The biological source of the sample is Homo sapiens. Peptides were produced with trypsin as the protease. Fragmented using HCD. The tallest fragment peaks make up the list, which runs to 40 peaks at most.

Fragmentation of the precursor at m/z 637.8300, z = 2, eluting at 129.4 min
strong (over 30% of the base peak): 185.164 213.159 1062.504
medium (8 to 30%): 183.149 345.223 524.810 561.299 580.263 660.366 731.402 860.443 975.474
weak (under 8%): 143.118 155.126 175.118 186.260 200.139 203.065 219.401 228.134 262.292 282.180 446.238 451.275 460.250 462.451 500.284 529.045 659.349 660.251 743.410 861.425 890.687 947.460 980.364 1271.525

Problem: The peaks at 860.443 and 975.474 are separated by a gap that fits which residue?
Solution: Gap 115.031: aspartate (D), residue mass 115.027.

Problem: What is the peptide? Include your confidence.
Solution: LVSDEAVTN[Deamidated]GLR
Probability correct: 99%

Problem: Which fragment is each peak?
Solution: 175.118 y1 | 345.223 y3 | 460.250 y4 | 561.299 y5 | 660.366 y6 | 731.402 y7 | 860.443 y8 | 975.474 y9 | 1062.504 y10 | 213.159 b2 | 282.180 b3-18 | 185.164 a2 | 203.065 internal SD

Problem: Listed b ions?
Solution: b2.

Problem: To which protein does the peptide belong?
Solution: Vang-like protein 1 (VANGL1, Q8TAA9), residues 465 to 476.

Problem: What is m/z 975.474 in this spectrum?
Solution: The ion observed at m/z 975.474 is y9. It represents the last 9 residues (DEAVTNGLR), charge 1+.

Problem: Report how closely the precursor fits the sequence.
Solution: The calculated value is m/z 637.8330, and the resulting error is -4.7 ppm.